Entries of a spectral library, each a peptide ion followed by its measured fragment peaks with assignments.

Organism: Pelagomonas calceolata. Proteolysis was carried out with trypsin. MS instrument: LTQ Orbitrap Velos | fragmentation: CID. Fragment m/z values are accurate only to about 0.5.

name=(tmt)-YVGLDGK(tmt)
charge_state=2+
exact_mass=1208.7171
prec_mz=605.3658
> 230.16   43
> 248.26   8
> 329.46   8
> 365.22   18 "a_1"
> 376.30   80 "y_1"
> 377.31   9 "y_1 13C"
> 393.27   33 "b_1"
> 432.28   7
> 433.33   100 "y_2"
> 434.30   14 "y_2 13C"
> 441.34   14
> 458.39   6
> 463.39   6
> 464.31   8 "a_2"
> 472.29   12
> 476.83   20
> 477.67   8
> 488.30   9
> 489.36   57
> 490.38   13
> 491.55   13
> 492.37   24 "b_2"
> 493.31   7 "b_2 13C"
> 494.92   10
> 508.08   9
> 511.67   16
> 516.20   17
> 523.55   9
> 527.18   9
> 530.89   6
> 533.01   9
> 542.89   9
> 546.72   23
> 547.52   7
> 548.38   20 "y_3"
> 549.36   12 "b_3"
> 556.42   8
> 558.59   10
> 559.76   9
> 560.64   12
> 563.48   7
> 564.50   7
> 568.48   9
> 569.63   7
> 570.42   7
> 572.55   21
> 573.71   12
> 574.65   9
> 576.54   12
> 578.31   21
> 613.45   6
> 617.26   8
> 622.03   9
> 628.55   6
> 630.32   7
> 647.08   18
> 654.34   7
> 657.48   7
> 661.46   7 "y_4"
> 662.50   11 "b_4"
> 663.81   23
> 677.85   7
> 679.74   8
> 704.47   11
> 705.50   7
> 717.44   9
> 718.50   34 "y_5"
> 719.41   9 "y_5 13C"
> 720.18   72
> 721.24   6
> 723.65   9
> 728.30   8
> 733.52   9
> 734.57   6
> 736.87   12
> 750.40   7
> 755.60   12
> 768.46   8
> 777.50   61 "b_5"
> 778.48   27 "b_5 13C"
> 779.55   6
> 784.36   7
> 794.09   15
> 801.53   7
> 817.54   23 "y_6"
> 818.47   9 "y_6 13C"
> 820.76   11
> 822.13   12
> 828.51   8
> 829.19   12
> 829.94   48
> 830.87   15
> 831.69   19
> 980.67   9
> 1034.66   8
> 1051.71   13
> 1052.71   33
> 1053.68   19
> 1054.70   12
> 1055.72   15
Conf.: high, 98%